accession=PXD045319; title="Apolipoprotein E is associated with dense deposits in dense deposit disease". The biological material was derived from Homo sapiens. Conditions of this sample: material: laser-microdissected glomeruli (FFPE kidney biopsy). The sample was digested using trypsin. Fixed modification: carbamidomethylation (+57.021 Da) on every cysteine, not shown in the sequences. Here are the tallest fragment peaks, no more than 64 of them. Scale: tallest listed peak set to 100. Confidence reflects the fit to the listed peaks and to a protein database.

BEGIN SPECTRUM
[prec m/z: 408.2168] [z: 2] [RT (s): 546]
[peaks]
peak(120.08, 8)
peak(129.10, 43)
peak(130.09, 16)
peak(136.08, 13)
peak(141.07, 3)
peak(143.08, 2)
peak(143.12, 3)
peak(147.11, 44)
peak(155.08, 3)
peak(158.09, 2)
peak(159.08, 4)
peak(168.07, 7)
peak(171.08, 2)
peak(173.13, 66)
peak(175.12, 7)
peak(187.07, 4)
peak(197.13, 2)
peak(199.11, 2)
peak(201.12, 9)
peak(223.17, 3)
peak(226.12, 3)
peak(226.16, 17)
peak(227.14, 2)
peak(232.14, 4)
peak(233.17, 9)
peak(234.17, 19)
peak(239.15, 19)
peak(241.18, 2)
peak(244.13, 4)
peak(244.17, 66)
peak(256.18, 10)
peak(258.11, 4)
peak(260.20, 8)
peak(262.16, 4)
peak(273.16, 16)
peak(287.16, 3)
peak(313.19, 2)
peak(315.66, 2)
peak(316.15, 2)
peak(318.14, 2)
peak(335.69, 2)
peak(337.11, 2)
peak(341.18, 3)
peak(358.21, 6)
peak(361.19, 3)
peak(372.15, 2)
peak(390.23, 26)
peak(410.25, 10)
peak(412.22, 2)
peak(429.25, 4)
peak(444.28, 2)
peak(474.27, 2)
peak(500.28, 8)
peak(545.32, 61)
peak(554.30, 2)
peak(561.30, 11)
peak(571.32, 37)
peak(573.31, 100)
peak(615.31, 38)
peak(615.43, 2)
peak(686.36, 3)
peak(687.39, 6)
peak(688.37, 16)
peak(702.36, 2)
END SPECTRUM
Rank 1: SLDAANPK - 99%
Chemical formula: C34H58N10O13
Theoretical neutral mass: 814.4185 Da
Precursor mass error: +0.7 ppm
Matched intensity: 42%
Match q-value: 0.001
Protein: Laminin subunit alpha-5 (LAMA5, O15230)
Observed mass: 814.419 Da
Peaks accounted for:
y1-18: 129.10
y1-17: 130.09
y1: 147.11
a2: 173.13
b2: 201.12
y2-18: 226.16
y2-17: 227.14
y2: 244.17
int DAA: 258.11
b3: 316.15
y3-17: 341.18
y3: 358.21
int DAAN: 372.15
y4-17: 412.22
y4: 429.25
y5: 500.28
y6: 615.31